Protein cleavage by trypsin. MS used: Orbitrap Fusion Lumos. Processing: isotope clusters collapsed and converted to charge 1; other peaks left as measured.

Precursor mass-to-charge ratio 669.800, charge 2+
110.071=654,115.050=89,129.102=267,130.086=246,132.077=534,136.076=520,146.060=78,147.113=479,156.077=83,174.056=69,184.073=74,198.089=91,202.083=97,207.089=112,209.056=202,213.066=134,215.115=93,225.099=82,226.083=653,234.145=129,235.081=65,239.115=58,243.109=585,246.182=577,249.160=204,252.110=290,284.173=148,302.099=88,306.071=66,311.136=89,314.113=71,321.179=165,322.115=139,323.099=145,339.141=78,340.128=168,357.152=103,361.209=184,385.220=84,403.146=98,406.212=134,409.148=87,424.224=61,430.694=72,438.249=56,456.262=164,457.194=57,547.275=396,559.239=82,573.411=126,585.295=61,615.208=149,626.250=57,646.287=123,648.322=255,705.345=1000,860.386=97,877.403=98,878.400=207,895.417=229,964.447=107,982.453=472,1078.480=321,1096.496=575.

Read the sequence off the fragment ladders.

Charge 2+ and m/z 669.800 put the neutral mass of the precursor at 1337.585 Da.

From the C-terminus, the y series, with water plus one proton (19.018) as its origin:
y1 147.113: +128.095 = K
y2 246.182: +99.069 = V
y3 361.209: +115.027 = D
y 547.275: +186.066 = a gap consistent with W, or A + D, or E + G
y 648.322: +101.047 = T
y 705.345: +57.023 = G
y 895.417: +190.072 = W(+3.99)
y 982.453: +87.036 = S
y 1096.496: +114.043 = N
MH+ minus the last y ion: 242.10 = a gap consistent with N + Q

Beginning at a proton (1.007), read the b ions from the N-terminus:
b2 243.109: +242.102 = a gap consistent with N + Q
b3 357.152: +114.043 = N

The steps fix [242.102 Da]NSW(+3.99)GT[186.066 Da]DVK, where a mass stands for residues that they leave open.

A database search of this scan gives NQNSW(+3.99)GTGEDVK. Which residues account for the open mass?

242.102 Da is NQ, whose residues add up to 242.102.
186.066 Da is GE, whose residues add up to 186.064.
Total: 1337.585 Da calculated, 1337.585 Da from the precursor.

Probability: 90%
Peak annotations:
* 129.102 = y1-H2O
* 130.086 = y1-NH3
* 147.113 = y1
* 184.073 = int(NS-H2O)
* 202.083 = int(NS)
* 215.115 = a2
* 225.099 = b2-H2O
* 226.083 = b2-NH3
* 243.109 = b2
* 246.182 = y2
* 302.099 = int(GED)
* 339.141 = b3-H2O
* 340.128 = b3-NH3
* 357.152 = b3
* 361.209 = y3
* 403.146 = int(TGED)
* 547.275 = y5
* 648.322 = y6
* 705.345 = y7
* 877.403 = y8-H2O
* 878.400 = y8-NH3
* 895.417 = y8
* 964.447 = y9-H2O
* 982.453 = y9
* 1078.480 = y10-H2O
* 1096.496 = y10